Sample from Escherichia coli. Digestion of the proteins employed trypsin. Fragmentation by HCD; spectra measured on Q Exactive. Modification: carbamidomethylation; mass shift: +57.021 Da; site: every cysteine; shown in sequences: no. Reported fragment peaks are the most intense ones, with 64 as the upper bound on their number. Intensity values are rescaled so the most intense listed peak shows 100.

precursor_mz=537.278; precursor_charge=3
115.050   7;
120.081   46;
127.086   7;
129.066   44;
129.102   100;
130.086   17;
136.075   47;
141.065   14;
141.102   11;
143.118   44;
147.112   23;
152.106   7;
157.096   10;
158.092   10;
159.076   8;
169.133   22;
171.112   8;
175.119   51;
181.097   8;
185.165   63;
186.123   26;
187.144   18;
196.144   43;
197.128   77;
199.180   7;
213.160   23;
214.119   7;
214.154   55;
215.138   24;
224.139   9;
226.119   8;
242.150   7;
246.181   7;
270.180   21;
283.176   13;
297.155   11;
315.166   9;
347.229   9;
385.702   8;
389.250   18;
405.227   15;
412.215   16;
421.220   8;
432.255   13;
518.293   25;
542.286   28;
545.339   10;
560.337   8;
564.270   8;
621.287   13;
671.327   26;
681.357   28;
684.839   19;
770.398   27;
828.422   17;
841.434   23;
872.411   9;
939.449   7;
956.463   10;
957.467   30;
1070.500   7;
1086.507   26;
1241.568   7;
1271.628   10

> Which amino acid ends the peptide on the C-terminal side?
Arginine (R).

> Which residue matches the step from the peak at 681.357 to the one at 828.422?
Between the peaks lies a gap of 147.065, matching phenylalanine (F), for which the residue mass is 147.068.

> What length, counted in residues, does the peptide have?
A total of 13 residues.

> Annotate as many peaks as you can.
175.119 = y1 +R | 389.250 = y3 +TL | 518.293 = y4 +E | 681.357 = y5 +Y | 828.422 = y6 +F | 957.467 = y7 +E | 1086.507 = y8 +E | 1271.628 = y10 +GK | 684.839 = y11^2 +P | 242.150 = b2 +QI | 158.092 = y1-NH3 | 186.123 = y3-H2O^2 | 939.449 = y7-H2O | 224.139 = b2-H2O | 214.154 = a2 | 283.176 = int(PGK) | 297.155 = int(GKE-H2O) | 315.166 = int(GKE) | 412.215 = int(PGKE) | 120.081 = imm F | 136.075 = imm Y

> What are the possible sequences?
{"QIPGKEEFYETLR": "99%"}

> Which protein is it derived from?
2,4-dienoyl-CoA reductase [(2E)-enoyl-CoA-producing] (fadH, P42593), residues 418 to 430.

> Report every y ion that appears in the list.
y1, y3, y4, y5, y6, y7, y8, y10 and y11.

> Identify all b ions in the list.
b2.